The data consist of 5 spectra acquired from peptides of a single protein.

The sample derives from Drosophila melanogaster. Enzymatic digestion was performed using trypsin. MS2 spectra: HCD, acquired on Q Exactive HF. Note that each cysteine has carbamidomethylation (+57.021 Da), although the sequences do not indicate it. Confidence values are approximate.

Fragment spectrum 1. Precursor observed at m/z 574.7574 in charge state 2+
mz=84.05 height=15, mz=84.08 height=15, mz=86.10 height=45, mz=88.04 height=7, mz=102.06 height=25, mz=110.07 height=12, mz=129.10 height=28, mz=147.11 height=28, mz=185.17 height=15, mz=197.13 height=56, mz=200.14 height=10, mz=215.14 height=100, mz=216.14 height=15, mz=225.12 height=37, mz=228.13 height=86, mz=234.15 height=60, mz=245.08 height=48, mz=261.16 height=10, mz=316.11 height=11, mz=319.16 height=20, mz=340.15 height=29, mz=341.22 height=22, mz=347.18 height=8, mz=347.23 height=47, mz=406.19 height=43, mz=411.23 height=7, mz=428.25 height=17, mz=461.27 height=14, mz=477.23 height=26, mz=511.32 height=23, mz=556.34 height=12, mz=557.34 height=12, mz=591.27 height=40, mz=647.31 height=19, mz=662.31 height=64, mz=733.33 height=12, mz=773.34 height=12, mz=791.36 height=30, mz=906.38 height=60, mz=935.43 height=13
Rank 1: ELDEANASGDK
Conf.: confident
Other candidates: nothing close
Interpreted peaks: y1 = 147.11 | y3 = 319.16 | y4 = 406.19 | y5 = 477.23 | y6 = 591.27 | y7 = 662.31 | y8 = 791.36 | y9 = 906.38 | y1-H2O = 129.10 | y8-H2O = 773.34 | b2-H2O = 225.12 | b3-H2O = 340.15 | a1 = 102.06 | a2 = 215.14 | int DE = 245.08 | int DEA = 316.11 | Imm-E-H2O = 84.05 | Imm-K-NH3 = 84.08 | Imm-L/I = 86.10 | Imm-D = 88.04

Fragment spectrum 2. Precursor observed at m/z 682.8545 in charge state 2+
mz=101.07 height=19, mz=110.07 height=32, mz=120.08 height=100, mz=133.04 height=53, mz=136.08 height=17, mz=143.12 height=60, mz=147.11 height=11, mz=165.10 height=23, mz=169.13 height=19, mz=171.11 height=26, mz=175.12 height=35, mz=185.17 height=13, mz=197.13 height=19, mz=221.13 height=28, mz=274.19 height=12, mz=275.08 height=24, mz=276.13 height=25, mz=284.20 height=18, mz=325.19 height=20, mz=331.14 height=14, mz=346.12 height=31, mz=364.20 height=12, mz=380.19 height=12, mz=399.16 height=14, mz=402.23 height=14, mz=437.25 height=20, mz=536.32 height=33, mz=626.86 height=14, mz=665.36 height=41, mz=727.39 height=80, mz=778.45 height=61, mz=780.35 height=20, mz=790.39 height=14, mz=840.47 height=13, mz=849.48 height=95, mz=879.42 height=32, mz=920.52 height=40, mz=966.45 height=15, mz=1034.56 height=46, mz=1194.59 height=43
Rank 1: AVCNAALEVYVR
Conf.: confident
Other candidates: nothing close
Interpreted peaks: y1 = 175.12 | y2 = 274.19 | y3 = 437.25 | y4 = 536.32 | y5 = 665.36 | y6 = 778.45 | y7 = 849.48 | y8 = 920.52 | y9 = 1034.56 | y10 = 1194.59 | b2 = 171.11 | b3 = 331.14 | a2 = 143.12 | int CN = 275.08 | int CNA = 346.12 | Imm-C(cam) = 133.04 | Imm-Y = 136.08

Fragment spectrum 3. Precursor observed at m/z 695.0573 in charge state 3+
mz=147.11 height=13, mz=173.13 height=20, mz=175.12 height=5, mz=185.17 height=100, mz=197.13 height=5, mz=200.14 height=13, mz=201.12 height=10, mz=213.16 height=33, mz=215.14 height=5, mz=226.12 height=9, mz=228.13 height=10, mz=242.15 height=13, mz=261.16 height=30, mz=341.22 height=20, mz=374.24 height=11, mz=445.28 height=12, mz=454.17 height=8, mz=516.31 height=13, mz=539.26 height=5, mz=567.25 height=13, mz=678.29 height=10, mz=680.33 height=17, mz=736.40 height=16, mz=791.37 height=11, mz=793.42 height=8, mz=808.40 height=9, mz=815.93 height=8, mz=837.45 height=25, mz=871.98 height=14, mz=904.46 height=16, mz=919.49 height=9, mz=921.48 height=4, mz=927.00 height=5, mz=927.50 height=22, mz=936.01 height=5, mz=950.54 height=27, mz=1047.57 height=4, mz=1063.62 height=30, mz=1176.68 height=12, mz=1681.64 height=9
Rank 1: VIQIDNSHIILTGYAALNK
Conf.: confident
Other candidates: nothing close
Interpreted peaks: y1 = 147.11 | y2 = 261.16 | y3 = 374.24 | y4 = 445.28 | y5 = 516.31 | y7 = 736.40 | y8 = 837.45 | y9 = 950.54 | y10 = 1063.62 | y16++ = 871.98 | y17++ = 936.01 | b2 = 213.16 | b3 = 341.22 | y17-H2O++ = 927.00 | y17-NH3++ = 927.50 | a2 = 185.17 | int LT-H2O = 197.13 | int LN-CO = 200.14 | int LT = 215.14 | int LN = 228.13 | int IQ = 242.15 | int DNSH = 454.17

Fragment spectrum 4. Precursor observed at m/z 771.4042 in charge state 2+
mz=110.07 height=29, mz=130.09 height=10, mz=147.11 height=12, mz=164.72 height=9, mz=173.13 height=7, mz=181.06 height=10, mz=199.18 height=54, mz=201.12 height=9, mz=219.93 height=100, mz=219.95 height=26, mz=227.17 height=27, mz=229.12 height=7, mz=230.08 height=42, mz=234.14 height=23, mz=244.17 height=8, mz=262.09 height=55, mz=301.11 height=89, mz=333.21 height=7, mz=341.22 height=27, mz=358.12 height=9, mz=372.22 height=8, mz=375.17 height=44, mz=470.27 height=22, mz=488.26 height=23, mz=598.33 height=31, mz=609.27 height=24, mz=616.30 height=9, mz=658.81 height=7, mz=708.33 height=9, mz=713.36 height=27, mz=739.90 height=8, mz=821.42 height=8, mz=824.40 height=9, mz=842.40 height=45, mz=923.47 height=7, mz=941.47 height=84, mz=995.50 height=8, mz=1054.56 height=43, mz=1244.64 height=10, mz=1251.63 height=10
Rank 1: LINM[Oxidation]IVEDGAHVSK
Conf.: confident
Other candidates: nothing close
Interpreted peaks: y1 = 147.11 | y2 = 234.14 | y3 = 333.21 | y4 = 470.27 | y6 = 598.33 | y7 = 713.36 | y8 = 842.40 | y9 = 941.47 | y10 = 1054.56 | b2 = 227.17 | b3 = 341.22 | b4 = 488.26 | y1-NH3 = 130.09 | y8-H2O = 824.40 | y9-H2O = 923.47 | y12-CH4SO = 1251.63 | a2 = 199.18 | int VE-CO = 201.12 | int VE = 229.12 | int NM[Oxidation] = 262.09 | int INM[Oxidation] = 375.17 | Imm-H = 110.07

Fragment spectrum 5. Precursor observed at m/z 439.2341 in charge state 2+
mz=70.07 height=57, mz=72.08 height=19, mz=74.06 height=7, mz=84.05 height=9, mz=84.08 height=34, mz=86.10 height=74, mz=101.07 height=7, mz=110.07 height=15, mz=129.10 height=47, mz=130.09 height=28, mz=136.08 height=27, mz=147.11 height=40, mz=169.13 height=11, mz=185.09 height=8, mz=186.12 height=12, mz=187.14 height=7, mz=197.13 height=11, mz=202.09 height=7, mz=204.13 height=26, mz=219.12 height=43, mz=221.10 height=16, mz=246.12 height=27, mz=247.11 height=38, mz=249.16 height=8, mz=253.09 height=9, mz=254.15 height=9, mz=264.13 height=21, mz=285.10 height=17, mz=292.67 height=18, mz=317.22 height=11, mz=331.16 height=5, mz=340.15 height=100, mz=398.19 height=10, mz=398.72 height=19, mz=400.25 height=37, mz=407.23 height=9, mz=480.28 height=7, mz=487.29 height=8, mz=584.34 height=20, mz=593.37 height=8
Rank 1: M[Oxidation]HLYLGK
Conf.: confident
Other candidates: nothing close
Interpreted peaks: y1 = 147.11 | y2 = 204.13 | y3 = 317.22 | y4 = 480.28 | y5 = 593.37 | b2 = 285.10 | b3 = 398.19 | y1-H2O = 129.10 | y1-NH3 = 130.09 | y2-H2O = 186.12 | b2-CH4SO = 221.10 | precursor-CH4SO++ = 407.23 | Imm-K-NH3 = 84.08 | Imm-L/I = 86.10 | Imm-H = 110.07 | Imm-Y = 136.08

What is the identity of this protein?
Acetyl-CoA carboxylase, isoform A (Acc, A1Z784).